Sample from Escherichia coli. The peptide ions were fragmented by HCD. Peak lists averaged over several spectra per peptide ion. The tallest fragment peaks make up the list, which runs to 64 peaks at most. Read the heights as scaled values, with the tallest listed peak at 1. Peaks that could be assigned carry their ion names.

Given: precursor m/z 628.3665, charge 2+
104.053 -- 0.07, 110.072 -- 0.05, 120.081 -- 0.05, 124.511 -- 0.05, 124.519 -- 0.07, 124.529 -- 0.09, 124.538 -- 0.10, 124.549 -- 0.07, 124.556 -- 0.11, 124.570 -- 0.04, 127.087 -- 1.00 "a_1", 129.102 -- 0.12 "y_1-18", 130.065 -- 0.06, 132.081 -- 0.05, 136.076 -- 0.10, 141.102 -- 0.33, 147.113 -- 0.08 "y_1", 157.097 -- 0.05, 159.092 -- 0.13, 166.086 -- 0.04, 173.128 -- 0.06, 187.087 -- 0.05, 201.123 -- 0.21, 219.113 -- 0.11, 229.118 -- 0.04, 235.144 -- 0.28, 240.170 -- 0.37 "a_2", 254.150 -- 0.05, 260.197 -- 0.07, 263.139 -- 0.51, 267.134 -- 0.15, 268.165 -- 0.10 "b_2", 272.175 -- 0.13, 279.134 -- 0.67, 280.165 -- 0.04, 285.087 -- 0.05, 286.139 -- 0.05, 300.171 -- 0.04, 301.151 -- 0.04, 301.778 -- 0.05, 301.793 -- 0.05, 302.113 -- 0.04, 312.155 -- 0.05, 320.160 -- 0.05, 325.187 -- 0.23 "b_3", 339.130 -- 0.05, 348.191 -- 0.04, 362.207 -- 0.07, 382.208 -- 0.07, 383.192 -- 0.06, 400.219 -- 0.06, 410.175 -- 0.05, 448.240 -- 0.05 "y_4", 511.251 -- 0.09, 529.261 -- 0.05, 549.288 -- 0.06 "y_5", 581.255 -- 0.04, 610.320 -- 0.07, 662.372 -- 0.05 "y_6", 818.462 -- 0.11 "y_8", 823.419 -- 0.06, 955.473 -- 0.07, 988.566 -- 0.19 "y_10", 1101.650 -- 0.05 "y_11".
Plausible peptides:
- (cam)-PLGIGVLTTAEK, 0.99
Intensity explained: 32%; Bond coverage: 8 of 11; Residues the ladder does not order: G5-V6, T9-E11